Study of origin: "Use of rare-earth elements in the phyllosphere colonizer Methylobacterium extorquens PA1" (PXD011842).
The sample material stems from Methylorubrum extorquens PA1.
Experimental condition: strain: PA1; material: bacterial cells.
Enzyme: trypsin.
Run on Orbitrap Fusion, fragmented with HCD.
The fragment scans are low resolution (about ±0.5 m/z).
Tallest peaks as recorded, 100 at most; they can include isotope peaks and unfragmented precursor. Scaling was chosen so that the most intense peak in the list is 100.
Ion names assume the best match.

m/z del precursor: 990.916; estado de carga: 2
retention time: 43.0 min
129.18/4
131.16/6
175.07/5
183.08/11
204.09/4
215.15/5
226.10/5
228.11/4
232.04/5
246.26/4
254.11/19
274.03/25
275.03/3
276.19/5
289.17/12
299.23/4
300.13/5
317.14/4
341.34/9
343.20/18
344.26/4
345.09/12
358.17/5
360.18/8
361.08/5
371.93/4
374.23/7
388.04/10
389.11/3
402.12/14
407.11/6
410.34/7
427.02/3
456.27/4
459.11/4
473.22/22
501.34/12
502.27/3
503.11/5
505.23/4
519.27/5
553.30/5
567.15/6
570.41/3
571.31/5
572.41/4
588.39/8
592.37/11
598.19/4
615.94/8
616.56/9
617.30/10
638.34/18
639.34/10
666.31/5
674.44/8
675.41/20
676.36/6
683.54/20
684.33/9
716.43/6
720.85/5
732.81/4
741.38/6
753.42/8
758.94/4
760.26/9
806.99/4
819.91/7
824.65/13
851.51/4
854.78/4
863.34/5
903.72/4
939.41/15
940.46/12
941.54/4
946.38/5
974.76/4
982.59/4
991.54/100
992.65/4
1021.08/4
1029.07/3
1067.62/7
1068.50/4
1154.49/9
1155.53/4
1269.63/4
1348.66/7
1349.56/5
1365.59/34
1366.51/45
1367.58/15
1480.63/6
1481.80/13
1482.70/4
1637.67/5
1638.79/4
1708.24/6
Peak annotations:
175.07 → y1
246.26 → a2
274.03 → b2
276.19 → y2
317.14 → a3
345.09 → b3
374.23 → a4
402.12 → b4
407.11 → y3
473.22 → a5
501.34 → b5
502.27 → b5 iso1
567.15 → y4
588.39 → a6
598.19 → b6-H2O
616.56 → b6
638.34 → y5
639.34 → y5 iso1
683.54 → y12++
753.42 → y6
939.41 → y8
1067.62 → y9
1068.50 → y9 iso1
1154.49 → y10
1155.53 → y10 iso1
1348.66 → y12-NH3
1349.56 → y12-NH3 iso1
1365.59 → y12
1480.63 → y13
Shortlist:
- LC(cam)AGVDPNSQDADAC(cam)MTR (prob. 0.99)
Chemical formula: C76H125N25O31S3 | Cleavages seen: 14 of 17 | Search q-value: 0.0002 | Protein's organism: Methylorubrum extorquens